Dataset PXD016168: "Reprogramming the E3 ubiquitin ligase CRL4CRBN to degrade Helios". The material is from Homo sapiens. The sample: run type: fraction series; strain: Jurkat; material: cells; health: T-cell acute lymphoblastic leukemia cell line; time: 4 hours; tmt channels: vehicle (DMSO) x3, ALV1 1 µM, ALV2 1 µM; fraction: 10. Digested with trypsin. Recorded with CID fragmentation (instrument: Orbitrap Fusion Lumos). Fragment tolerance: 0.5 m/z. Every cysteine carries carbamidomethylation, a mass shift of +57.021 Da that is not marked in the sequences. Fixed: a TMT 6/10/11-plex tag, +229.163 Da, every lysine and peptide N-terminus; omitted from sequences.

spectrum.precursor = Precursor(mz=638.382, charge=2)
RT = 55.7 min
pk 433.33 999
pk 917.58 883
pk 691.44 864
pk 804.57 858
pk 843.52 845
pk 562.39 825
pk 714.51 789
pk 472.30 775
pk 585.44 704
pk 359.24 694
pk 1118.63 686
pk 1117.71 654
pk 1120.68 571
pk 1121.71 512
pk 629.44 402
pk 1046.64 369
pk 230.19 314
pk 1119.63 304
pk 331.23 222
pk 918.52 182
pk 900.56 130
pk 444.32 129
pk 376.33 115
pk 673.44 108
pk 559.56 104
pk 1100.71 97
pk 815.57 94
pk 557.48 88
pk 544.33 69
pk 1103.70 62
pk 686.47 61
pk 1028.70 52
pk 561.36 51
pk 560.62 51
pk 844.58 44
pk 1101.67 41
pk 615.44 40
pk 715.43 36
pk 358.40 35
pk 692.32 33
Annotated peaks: {"376.33": "y1 +K", "433.33": "y2 +G", "562.39": "y3 +E", "691.44": "y4 +E", "804.57": "y5 +L", "917.58": "y6 +L", "359.24": "b1 +E", "472.30": "b2 +L", "585.44": "b3 +L", "714.51": "b4 +E", "843.52": "b5 +E", "900.56": "b6 +G", "358.40": "y1-H2O", "544.33": "y3-H2O", "673.44": "y4-H2O", "331.23": "a1", "444.32": "a2", "557.48": "a3", "686.47": "a4", "815.57": "a5", "629.44": "precursor-H2O²⁺", "692.32": "y4+i", "715.43": "b4+i", "844.58": "b5+i", "918.52": "y6+i"}
Interpretation: ELLEEGK
Estimated confidence: 99%
Alternative assignments: none
Mods: only the fixed ones
Monoisotopic mass: 1274.7488 Da
Bond coverage: 6 of 6
Taxon: Homo sapiens
Residues the ladder does not order: none